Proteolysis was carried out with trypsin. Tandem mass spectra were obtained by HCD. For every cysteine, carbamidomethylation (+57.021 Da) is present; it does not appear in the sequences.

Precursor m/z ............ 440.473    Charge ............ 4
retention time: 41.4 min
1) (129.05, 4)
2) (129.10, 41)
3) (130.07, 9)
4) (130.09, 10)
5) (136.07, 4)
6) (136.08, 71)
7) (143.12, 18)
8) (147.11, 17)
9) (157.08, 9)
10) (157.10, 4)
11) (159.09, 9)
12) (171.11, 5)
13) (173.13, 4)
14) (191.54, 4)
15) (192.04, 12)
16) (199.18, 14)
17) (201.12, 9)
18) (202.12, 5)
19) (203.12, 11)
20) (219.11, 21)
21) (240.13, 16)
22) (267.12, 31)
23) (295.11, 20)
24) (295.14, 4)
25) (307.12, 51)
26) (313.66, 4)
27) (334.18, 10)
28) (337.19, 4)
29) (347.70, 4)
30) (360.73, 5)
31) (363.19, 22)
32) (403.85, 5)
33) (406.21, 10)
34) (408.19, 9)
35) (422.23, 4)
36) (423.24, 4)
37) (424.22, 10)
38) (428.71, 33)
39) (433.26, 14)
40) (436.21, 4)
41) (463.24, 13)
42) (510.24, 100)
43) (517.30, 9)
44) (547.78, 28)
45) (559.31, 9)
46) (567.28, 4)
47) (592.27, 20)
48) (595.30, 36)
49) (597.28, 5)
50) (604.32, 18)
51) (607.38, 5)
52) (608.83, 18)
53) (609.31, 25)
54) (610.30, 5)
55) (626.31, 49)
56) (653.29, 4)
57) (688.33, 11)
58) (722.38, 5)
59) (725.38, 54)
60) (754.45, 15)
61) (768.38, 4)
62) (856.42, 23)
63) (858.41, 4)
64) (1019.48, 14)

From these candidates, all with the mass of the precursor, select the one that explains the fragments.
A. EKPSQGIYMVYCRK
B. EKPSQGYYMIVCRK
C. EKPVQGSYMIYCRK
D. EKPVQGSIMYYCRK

Option A: EKPSQGIYMVYCRK. How many b and y ions does each candidate match? 12 for A, 3 for B, 5 for C and 5 for D.

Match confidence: 99%
Peak annotations:
129.10	y1-H2O
130.09	y1-NH3
136.08	immonium Y
143.12	int. GI-CO
147.11	y1
171.11	int. GI
240.13	b2-H2O
267.12	int. YM-CO
295.11	int. YM
313.66	y4²⁺
334.18	int. GIY
337.19	b3-H2O
363.19	y5²⁺
424.22	b4-H2O
428.71	y6²⁺
436.21	p-NH3⁴⁺
463.24	y3
510.24	y7²⁺
567.28	b10²⁺
595.30	y9²⁺
626.31	y4
722.38	b7-H2O
725.38	y5
856.42	y6
1019.48	y7